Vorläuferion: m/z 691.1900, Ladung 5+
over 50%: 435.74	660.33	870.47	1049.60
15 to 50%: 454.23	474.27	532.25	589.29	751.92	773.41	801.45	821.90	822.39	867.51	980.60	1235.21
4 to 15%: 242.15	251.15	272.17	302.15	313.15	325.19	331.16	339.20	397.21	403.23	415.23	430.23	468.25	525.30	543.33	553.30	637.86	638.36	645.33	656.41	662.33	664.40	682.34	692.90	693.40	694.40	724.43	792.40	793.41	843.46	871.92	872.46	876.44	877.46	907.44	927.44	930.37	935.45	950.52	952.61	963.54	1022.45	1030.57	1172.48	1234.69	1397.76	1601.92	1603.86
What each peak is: 403.23 is y3; 474.27 is y4; 589.29 is y5; 660.33 is y6; 773.41 is y7; 870.47 is y8; 435.74 is y8++; 1397.76 is y13; 724.43 is b6; 242.15 is b6+++; 950.52 is b8; 1049.60 is b9; 525.30 is b9++; 637.86 is b11++; 694.40 is b12++; 751.92 is b13++; 801.45 is b14++; 963.54 is b17++; 1234.69 is b22++; 325.19 is internal VPQ; 339.20 is internal PIQ; 397.21 is internal PLAD; 415.23 is internal PIFG; 454.23 is internal EVPQ; 468.25 is internal PIQE; 553.30 is internal PQIDV; 638.36 is b11++ iso1
Best match: KKPIQEPEVPQIDVPNLKPIFGIPLADAVER selected as M+1
Est. probability: 0.75
Alternative assignments: KKPIQEPEVPQIDVPN[+0.9840]LKPIFGIPLADAVER - 0.15
A deamidated peptide is hard to tell from a heavier isotope of the unmodified one.
Source protein: RalA-binding protein 1 (RALBP1, Q15311)
Residues: 170-200
Protein's organism: Homo sapiens
Observed mass: 3450.914 Da (M+1 peak)

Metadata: The origin of the sample is Homo sapiens. The peptides result from digestion with trypsin. Acquired with HCD fragmentation.